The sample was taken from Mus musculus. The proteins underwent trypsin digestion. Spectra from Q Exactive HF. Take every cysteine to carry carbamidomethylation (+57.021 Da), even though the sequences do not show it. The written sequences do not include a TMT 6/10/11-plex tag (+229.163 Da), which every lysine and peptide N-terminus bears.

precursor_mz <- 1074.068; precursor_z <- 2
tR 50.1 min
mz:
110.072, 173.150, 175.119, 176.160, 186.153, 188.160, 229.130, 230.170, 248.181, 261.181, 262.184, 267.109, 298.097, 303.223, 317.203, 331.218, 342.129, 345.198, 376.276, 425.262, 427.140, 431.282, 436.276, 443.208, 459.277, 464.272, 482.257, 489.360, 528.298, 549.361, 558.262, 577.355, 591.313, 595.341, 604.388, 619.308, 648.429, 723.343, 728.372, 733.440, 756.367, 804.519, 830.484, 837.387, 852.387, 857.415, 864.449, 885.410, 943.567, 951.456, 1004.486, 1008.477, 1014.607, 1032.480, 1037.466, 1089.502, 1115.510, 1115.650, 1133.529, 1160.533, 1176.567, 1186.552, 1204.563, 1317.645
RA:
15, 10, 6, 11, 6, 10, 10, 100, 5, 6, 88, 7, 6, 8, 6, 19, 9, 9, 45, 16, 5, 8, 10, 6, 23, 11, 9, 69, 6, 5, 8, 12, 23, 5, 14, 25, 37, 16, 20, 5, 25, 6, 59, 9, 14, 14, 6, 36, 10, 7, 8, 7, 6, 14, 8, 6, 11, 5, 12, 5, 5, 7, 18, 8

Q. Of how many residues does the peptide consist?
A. It contains 14 residues.

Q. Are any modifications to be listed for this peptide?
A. No modification to report.

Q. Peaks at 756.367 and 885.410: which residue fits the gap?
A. Taking the difference yields 129.043, in agreement with glutamate (E), residue mass 129.043.

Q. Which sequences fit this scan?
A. TQCHEFTALPEDLK (confidence 99%)

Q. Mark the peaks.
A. 110.072 -> immonium H | 230.170 -> intact tag | 267.109 -> internal HE | 298.097 -> internal CH | 303.223 -> a1 | 331.218 -> b1 | 342.129 -> internal PED | 376.276 -> y1 | 427.140 -> internal CHE | 431.282 -> a2 | 459.277 -> b2 | 489.360 -> y2 | 558.262 -> b7-H2O 2+ | 591.313 -> a3 | 604.388 -> y3 | 619.308 -> b3 | 728.372 -> a4 | 756.367 -> b4 | 830.484 -> y5 | 857.415 -> a5 | 885.410 -> b5 | 943.567 -> y6 | 1004.486 -> a6 | 1014.607 -> y7 | 1032.480 -> b6 | 1115.510 -> b7-H2O | 1115.650 -> y8 | 1133.529 -> b7 | 1176.567 -> a8 | 1186.552 -> b8-H2O | 1204.563 -> b8 | 1317.645 -> b9

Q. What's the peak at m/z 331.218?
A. Assignment for m/z 331.218: b1, i.e. the first residue (T), charge 1+.